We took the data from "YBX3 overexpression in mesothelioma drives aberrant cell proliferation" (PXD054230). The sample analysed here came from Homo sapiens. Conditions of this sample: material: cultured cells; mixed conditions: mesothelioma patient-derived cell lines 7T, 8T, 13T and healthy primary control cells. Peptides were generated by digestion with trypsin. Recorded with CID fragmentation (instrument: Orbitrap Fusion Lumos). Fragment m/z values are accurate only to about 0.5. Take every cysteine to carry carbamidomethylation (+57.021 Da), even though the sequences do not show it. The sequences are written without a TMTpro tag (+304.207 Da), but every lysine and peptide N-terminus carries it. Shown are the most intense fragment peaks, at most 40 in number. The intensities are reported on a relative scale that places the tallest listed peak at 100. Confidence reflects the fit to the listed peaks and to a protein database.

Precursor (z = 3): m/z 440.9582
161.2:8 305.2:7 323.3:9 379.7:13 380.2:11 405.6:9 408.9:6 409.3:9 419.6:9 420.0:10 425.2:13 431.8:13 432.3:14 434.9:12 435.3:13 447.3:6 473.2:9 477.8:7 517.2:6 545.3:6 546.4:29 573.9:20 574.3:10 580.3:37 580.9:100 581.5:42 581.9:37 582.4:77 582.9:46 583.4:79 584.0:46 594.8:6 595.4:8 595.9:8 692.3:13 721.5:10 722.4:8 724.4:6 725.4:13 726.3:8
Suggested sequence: AAVPAKR (90%)
Modifications: only the fixed ones
Elemental formula: C47[13C]14H107N13[15N]4O14
Mass error: -0.5 ppm
Bond coverage: 4 of 6
Order taken from the database: P4-K6
Peaks accounted for:
435.3	precursor-H2O^3
447.3	b2
473.2	y6^2
546.4	b3
573.9	b6^2